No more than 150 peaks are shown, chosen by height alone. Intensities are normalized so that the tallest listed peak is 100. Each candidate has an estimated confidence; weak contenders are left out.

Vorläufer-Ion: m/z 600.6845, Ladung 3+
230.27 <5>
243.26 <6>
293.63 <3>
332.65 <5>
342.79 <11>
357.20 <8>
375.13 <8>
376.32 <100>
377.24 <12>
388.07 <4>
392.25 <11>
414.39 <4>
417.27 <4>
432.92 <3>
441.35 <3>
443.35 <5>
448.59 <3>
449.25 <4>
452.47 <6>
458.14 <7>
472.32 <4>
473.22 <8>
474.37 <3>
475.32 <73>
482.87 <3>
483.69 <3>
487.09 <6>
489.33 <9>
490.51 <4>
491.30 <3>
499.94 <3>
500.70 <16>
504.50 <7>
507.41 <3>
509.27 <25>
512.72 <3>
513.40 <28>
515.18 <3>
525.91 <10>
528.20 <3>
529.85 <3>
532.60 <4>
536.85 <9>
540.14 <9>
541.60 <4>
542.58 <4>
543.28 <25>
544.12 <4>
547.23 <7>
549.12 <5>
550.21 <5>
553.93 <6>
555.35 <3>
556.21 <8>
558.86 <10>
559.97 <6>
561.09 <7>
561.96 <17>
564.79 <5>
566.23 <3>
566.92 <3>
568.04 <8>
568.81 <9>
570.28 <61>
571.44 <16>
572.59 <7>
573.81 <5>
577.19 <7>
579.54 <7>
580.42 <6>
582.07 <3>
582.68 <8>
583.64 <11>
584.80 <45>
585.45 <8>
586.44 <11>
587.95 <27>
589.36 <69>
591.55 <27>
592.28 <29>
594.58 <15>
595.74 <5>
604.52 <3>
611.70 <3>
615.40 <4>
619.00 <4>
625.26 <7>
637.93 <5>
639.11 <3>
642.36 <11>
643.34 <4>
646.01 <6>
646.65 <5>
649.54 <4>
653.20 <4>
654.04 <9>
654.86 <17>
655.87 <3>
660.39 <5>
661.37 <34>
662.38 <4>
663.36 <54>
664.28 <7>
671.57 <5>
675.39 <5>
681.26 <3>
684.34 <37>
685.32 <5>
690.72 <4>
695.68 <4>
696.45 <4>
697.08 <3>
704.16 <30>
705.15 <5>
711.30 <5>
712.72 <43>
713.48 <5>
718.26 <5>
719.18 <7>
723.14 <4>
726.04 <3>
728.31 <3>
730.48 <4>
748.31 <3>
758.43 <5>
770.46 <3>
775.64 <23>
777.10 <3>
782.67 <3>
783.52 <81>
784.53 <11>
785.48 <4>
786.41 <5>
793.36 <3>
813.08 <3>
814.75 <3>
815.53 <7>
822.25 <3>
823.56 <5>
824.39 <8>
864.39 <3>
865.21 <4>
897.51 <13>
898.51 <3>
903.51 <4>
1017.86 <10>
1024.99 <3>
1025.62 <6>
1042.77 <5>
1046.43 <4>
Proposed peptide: [+229.1629]-GGNILVNQNGEVK[+229.1629]
Confidence: confident
Alternatives: none close
Molecular formula: C72[13C]8H136N20[15N]2O24; Intensity explained: 42%; Bond coverage: 7 of 12; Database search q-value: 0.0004; Residues whose order the peaks leave open: G1-L5, G10-E11
Ions assigned: 376.32 y1, 475.32 y2, 661.37 y4, 903.51 y6, 509.27 y7^2+, 558.86 y8^2+, 684.34 b5, 783.52 b6, 392.25 b6^2+, 897.51 b7, 1025.62 b8, 513.40 b8^2+, 570.28 b9^2+, 663.36 b11^2+, 712.72 b12^2+, 586.44 y3-H2O, 704.16 b12-H2O^2+, 377.24 y1 iso1, 662.38 y4 iso1, 685.32 b5 iso1, 784.53 b6 iso1, 898.51 b7 iso1

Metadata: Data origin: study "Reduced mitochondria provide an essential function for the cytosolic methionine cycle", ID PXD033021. The origin of the sample is Paratrimastix pyriformis. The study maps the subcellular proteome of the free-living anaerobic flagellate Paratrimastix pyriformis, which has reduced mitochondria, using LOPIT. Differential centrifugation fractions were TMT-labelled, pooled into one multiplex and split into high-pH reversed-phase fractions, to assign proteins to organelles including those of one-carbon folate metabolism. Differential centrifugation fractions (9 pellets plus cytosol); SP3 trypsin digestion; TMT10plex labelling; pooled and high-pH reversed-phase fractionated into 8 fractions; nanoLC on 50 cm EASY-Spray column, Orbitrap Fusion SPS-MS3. Recorded for this sample: material: cells; tmt channels: differential centrifugation subcellular fractions (LOPIT). The digest was prepared with trypsin. Mass spectrometer Orbitrap Fusion, fragmentation CID. Fragment masses are of low resolution, good to about 0.5 m/z.